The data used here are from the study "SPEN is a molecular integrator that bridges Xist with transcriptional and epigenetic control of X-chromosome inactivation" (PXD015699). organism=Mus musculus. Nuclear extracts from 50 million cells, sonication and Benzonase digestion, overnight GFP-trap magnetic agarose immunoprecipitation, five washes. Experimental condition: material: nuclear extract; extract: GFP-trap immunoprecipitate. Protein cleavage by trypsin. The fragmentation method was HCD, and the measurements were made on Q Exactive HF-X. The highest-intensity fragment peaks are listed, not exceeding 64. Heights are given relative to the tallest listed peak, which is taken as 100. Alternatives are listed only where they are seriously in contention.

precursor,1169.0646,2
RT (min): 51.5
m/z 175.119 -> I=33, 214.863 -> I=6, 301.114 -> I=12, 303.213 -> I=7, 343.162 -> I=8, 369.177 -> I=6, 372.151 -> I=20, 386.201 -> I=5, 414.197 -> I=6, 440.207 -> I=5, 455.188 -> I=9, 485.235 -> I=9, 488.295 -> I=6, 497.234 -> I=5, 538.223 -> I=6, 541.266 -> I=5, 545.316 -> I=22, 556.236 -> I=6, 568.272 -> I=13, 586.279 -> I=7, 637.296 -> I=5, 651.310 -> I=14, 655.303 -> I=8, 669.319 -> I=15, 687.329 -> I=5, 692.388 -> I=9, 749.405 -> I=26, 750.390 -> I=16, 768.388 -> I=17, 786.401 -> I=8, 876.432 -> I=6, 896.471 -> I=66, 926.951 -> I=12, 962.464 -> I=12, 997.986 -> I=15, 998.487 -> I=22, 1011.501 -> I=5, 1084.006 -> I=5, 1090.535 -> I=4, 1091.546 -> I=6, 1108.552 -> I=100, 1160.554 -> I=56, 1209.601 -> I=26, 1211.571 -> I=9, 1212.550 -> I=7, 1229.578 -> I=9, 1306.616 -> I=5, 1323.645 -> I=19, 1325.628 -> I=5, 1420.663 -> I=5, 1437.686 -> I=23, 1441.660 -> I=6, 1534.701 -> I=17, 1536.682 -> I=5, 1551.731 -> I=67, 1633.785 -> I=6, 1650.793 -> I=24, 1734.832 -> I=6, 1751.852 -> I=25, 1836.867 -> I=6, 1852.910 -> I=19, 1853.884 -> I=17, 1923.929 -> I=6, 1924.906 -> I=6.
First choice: IGGDAATTVNNNTPDFGFGGQKR - secure
Mods: none; Formula: C99H153N31O35; Precursor error: +0.0 ppm; Matched intensity: 84%; Protein: Far upstream element-binding protein 2 (Khsrp, Q3U0V1); Position in protein: 89-111; Taxon: Mus musculus; Stretches of unproven order: I1-G2, G3-D4, G20-Q21
Explained peaks:
m/z 175.119 -> I=33 (y1), 214.863 -> I=6 (?), 301.114 -> I=12 (GGDA internal), 303.213 -> I=7 (y2), 343.162 -> I=8 (b4), 369.177 -> I=6 (?), 372.151 -> I=20 (?), 386.201 -> I=5 (a5), 414.197 -> I=6 (b5), 440.207 -> I=5 (?), 455.188 -> I=9 (?), 485.235 -> I=9 (b6), 488.295 -> I=6 (y4), 497.234 -> I=5 (?), 538.223 -> I=6 (?), 541.266 -> I=5 (?), 545.316 -> I=22 (y5), 556.236 -> I=6 (?), 568.272 -> I=13 (b7-H2O), 586.279 -> I=7 (b7), 637.296 -> I=5 (?), 651.310 -> I=14 (?), 655.303 -> I=8 (?), 669.319 -> I=15 (b8-H2O), 687.329 -> I=5 (b8), 692.388 -> I=9 (y6), 749.405 -> I=26 (y7), 750.390 -> I=16 (?), 768.388 -> I=17 (b9-H2O), 786.401 -> I=8 (b9), 876.432 -> I=6 (y16++), 896.471 -> I=66 (y8), 926.951 -> I=12 (y17++), 962.464 -> I=12 (y18++), 997.986 -> I=15 (y19++), 998.487 -> I=22 (y19++ M+1), 1011.501 -> I=5 (y9), 1084.006 -> I=5 (y21++), 1090.535 -> I=4 (y10-H2O), 1091.546 -> I=6 (y10-H2O M+1), 1108.552 -> I=100 (y10), 1160.554 -> I=56 (precursor-NH3++), 1209.601 -> I=26 (y11), 1211.571 -> I=9 (b13-H2O), 1212.550 -> I=7 (b13-NH3), 1229.578 -> I=9 (b13), 1306.616 -> I=5 (y12-NH3), 1323.645 -> I=19 (y12), 1325.628 -> I=5 (?), 1420.663 -> I=5 (y13-NH3), 1437.686 -> I=23 (y13), 1441.660 -> I=6 (b15), 1534.701 -> I=17 (y14-NH3), 1536.682 -> I=5 (?), 1551.731 -> I=67 (y14), 1633.785 -> I=6 (y15-NH3), 1650.793 -> I=24 (y15), 1734.832 -> I=6 (y16-NH3), 1751.852 -> I=25 (y16), 1836.867 -> I=6 (?), 1852.910 -> I=19 (y17), 1853.884 -> I=17 (?), 1923.929 -> I=6 (y18), 1924.906 -> I=6 (?).